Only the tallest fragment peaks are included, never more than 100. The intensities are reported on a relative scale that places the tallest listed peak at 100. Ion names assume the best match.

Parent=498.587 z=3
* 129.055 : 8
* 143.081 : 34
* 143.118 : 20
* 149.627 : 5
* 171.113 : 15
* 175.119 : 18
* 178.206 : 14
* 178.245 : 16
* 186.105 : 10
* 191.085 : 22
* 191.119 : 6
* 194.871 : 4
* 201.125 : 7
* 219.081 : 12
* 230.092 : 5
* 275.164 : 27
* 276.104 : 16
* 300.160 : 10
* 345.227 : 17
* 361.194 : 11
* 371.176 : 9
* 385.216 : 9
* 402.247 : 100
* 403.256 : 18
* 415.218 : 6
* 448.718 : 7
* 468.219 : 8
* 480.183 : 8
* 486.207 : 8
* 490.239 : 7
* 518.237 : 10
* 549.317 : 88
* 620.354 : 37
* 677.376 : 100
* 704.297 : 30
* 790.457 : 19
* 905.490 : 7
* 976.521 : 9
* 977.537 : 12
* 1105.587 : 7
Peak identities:
y1 +R: 175.119
y3 +GI: 345.227
y4 +G: 402.247
y5 +F: 549.317
y5++: 275.164
y6 +A: 620.354
y7 +G: 677.376
y8 +L: 790.457
y9 +D: 905.490
y10 +A: 976.521
b2 +SM: 219.081
b3 +G: 276.104
b5 +LE: 518.237
b7 +AD: 704.297
y4-NH3: 385.216
b4-H2O: 371.176
a2: 191.085
a5: 490.239
internal GL-CO: 143.118
internal GL: 171.113
internal GLE: 300.160
Leading candidate: SMGLEADLGAFGGIR (high)
Mods: none; Calculated mass: 1492.7344 Da; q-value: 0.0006; Stretches of unproven order: S1-M2, L4-E5, G13-I14

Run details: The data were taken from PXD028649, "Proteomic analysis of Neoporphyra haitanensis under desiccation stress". This one is from Pyropia haitanensis. The protein sample was treated with trypsin for digestion. Measured on Orbitrap Fusion Lumos (HCD).